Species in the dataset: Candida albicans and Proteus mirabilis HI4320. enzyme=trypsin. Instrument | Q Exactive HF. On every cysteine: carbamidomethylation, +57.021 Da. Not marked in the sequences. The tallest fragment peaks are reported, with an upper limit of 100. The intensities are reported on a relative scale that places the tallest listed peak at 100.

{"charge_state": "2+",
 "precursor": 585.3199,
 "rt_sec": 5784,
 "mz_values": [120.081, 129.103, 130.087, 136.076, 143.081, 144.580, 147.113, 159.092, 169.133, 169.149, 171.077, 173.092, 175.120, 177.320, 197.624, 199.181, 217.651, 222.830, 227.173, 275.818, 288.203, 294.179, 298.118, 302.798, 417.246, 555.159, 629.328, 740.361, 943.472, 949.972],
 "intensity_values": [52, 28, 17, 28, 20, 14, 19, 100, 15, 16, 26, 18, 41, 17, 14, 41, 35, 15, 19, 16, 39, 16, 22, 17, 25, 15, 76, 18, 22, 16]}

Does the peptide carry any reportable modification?
No modification to report.

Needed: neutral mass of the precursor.
Multiplying (m/z − 1.00728) by 2 gives a neutral mass of 1168.625 Da.

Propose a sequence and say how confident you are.
LLWQPDEIR (prob. 99%)

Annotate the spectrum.
y(1) = 175.120; y(2) = 288.203; y(3) = 417.246; y(5) = 629.328; y(7) = 943.472; b(2) = 227.173; y(6)-NH3 = 740.361; a(2) = 199.181; imm W = 159.092